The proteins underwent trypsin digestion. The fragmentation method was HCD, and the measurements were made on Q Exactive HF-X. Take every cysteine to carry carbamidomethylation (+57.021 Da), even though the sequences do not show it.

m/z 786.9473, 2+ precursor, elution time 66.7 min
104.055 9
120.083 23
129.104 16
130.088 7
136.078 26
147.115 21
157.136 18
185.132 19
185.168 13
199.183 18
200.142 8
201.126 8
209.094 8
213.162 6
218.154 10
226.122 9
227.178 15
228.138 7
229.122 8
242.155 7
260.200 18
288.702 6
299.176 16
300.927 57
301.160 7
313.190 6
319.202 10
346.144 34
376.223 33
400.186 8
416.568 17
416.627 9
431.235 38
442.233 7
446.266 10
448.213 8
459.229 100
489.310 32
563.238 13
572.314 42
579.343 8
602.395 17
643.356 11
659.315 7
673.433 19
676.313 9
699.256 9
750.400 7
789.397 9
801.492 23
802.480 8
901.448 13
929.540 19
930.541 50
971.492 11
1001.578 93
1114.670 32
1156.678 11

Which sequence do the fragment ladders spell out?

Given a precursor m/z of 786.9473 and a charge of 2+, the neutral mass equals 1571.880 Da.

y series, C-terminal end first, starting from the mass of water plus a proton (19.018):
y1 147.115: +128.097 = K
y2 218.154: +71.039 = A
y3 319.202: +101.048 = T
y4 376.223: +57.021 = G
y5 489.310: +113.087 = L/I
y6 602.395: +113.085 = L/I
y7 673.433: +71.038 = A
y8 801.492: +128.059 = Q
y9 930.541: +129.049 = E
y10 1001.578: +71.037 = A
y11 1114.670: +113.092 = L/I
Delta mass, final y ion to intact peptide (MH+): 458.22 = a gap that this step does not resolve

b fragments, read from the N-terminus, starting with one proton (1.007):
b(n) 346.144: +345.137 = a gap that this step does not resolve
b(n) 459.229: +113.085 = L/I
b(n) 572.314: +113.085 = L/I
b(n) 643.356: +71.042 = A
b(n) 971.492: +328.136 = a gap that this step does not resolve

Sequence with mass gaps: [345.137]LLAEQALLGTAK. Each L may be isoleucine.

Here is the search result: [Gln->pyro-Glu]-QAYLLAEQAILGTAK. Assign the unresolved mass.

345.137 Da is [Gln->pyro-Glu]-QAY, whose residues add up to 345.132.
The peptide's calculated mass is 1571.856 Da.

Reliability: confident
Labelled peaks: 147.115 y1, 218.154 y2, 319.202 y3, 376.223 y4, 489.310 y5, 602.395 y6, 673.433 y7, 801.492 y8, 930.541 y9, 1001.578 y10, 1114.670 y11, 346.144 b3, 459.229 b4, 572.314 b5, 643.356 b6, 971.492 b9, 129.104 y1-H2O, 130.088 y1-NH3, 200.142 y2-H2O, 201.126 y2-NH3, 431.235 a4, 157.136 int(LA-CO), 185.132 int(LA), 199.183 int(LL-CO), 227.178 int(LL), 313.190 int(QAI), 400.186 int(AEQA), 442.233 int(LAEQ), 136.078 imm. Y